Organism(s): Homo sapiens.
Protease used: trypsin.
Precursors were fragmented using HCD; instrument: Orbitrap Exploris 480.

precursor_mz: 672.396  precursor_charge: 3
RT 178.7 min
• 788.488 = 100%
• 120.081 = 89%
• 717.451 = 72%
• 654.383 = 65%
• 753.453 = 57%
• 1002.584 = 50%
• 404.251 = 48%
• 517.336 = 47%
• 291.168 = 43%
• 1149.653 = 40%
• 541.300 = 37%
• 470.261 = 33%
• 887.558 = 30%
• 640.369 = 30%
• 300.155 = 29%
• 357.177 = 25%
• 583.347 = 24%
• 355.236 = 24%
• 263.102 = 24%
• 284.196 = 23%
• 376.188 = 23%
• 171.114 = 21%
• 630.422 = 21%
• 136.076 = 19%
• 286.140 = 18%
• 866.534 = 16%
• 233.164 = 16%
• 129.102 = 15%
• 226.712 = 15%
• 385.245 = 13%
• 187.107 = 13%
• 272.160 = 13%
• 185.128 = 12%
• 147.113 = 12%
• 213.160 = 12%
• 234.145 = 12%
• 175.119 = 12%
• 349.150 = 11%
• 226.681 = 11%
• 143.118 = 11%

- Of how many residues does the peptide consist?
  The peptide is 20 residues long.

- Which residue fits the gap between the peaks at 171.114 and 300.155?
  The interval measures 129.041 and matches glutamate (E), residue mass 129.043.

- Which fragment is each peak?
  * 147.11 = y(1)
* 234.15 = y(2)
* 291.17 = y(3)
* 404.25 = y(4)
* 517.34 = y(5)
* 630.42 = y(6)
* 717.45 = y(7)
* 788.49 = y(8)
* 887.56 = y(9)
* 1002.58 = y(10)
* 1149.65 = y(11)
* 171.11 = b(2)
* 300.16 = b(3)
* 470.26 = b(5)
* 583.35 = b(6)
* 654.38 = b(7)
* 753.45 = b(8)
* 866.53 = b(9)
* 129.10 = y(1)-H2O
* 143.12 = a(2)
* 272.16 = a(3)
* 185.13 = internal-AL
* 213.16 = internal-VI
* 263.10 = internal-FD
* 284.20 = internal-VAL
* 286.14 = internal-GEV
* 355.24 = internal-VALA
* 357.18 = internal-GEVA
* 376.19 = internal-IFD
* 385.25 = internal-ASII
* 120.08 = imm F

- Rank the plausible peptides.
  IGEVALAVIFDVASIILGSK
Match confidence: 99%

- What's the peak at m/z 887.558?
  Ion y(9) is the peak at m/z 887.558: the last 9 residues (VASIILGSK), charge 1+.

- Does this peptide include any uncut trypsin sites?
  No missed cleavages.